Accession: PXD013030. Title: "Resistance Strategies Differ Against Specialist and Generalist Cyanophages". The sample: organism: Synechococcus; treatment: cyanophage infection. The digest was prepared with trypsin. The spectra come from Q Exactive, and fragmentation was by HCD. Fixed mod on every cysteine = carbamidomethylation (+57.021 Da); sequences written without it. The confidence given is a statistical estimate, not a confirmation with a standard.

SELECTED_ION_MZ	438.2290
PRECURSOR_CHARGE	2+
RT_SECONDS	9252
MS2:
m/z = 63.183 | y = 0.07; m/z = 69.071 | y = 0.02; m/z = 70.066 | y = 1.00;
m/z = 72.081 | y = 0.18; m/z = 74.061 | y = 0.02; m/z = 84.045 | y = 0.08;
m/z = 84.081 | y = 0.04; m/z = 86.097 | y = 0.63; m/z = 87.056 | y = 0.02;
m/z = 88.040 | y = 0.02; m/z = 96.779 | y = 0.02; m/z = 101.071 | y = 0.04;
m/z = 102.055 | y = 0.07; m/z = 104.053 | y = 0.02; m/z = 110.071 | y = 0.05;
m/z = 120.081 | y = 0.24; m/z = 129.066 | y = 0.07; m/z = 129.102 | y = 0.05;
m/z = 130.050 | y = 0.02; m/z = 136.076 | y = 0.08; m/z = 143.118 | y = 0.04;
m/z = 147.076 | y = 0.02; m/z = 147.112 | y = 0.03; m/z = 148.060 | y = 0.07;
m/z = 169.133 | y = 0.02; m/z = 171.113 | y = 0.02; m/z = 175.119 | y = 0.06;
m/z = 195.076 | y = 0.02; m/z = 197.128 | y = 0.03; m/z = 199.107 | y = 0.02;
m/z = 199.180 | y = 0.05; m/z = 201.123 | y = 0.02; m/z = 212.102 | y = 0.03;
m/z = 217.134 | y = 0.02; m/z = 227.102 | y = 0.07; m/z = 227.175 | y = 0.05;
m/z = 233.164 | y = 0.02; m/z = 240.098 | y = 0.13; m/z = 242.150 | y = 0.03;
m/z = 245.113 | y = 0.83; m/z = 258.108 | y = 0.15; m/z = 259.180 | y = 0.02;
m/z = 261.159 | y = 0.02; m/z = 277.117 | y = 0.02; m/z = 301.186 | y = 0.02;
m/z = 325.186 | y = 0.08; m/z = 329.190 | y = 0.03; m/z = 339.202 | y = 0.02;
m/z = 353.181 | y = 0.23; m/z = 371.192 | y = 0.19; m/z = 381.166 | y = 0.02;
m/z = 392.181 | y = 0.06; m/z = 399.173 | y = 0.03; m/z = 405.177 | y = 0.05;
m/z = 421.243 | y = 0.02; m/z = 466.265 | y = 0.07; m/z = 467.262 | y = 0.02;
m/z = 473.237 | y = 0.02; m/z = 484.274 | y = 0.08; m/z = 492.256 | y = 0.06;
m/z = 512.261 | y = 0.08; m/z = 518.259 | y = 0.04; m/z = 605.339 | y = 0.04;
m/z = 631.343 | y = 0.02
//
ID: EQIIFPE, 80% or EQLIFPE, 15%
The sequence fits with Ile and with Leu.
Observed mass: 874.443 Da
Assignments under the best match: 148.06 y1, 245.11 y2, 392.18 y3, 258.11 b2, 371.19 b3, 484.27 b4, 631.34 b5, 130.05 y1-H2O, 227.10 y2-H2O, 240.10 b2-H2O, 353.18 b3-H2O, 466.27 b4-H2O, 102.06 a1, 199.18 II-CO internal, 227.18 II internal, 233.16 IF-CO internal, 242.15 QI internal, 261.16 IF internal, 70.07 imm. P, 84.05 imm. E-H2O, 86.10 imm. L/I, 101.07 imm. Q, 120.08 imm. F